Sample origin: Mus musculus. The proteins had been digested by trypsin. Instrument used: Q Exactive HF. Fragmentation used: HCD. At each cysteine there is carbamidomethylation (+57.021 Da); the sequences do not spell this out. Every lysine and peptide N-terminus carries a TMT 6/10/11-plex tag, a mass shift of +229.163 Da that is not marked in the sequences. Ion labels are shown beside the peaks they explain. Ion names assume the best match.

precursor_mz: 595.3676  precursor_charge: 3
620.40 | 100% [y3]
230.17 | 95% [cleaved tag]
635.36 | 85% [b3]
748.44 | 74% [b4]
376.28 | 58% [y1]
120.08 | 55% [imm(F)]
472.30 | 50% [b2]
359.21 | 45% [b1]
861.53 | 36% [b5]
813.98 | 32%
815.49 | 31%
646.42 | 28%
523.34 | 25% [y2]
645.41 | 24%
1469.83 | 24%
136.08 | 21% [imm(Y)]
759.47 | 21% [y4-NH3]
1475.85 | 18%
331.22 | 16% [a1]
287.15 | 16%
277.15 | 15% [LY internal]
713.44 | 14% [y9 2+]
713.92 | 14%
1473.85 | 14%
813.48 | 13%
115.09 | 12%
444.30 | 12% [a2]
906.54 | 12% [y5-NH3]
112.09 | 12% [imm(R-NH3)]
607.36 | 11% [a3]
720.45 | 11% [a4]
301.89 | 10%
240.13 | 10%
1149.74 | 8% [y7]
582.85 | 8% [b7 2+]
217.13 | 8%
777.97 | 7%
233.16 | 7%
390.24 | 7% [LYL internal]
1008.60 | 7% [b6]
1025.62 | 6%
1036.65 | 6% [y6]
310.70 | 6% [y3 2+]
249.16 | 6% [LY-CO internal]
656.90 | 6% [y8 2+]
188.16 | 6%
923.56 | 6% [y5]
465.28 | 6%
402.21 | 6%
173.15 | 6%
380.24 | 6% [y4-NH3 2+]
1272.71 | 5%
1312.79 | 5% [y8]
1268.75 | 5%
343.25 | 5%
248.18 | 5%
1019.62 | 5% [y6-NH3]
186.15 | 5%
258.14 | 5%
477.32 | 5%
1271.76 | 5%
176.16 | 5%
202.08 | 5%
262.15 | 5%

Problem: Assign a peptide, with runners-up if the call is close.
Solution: ELYLLFRPFK
Confidence in the match: 0.99

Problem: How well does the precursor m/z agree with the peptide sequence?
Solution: +0.4 ppm, based on a calculated m/z of 595.3673.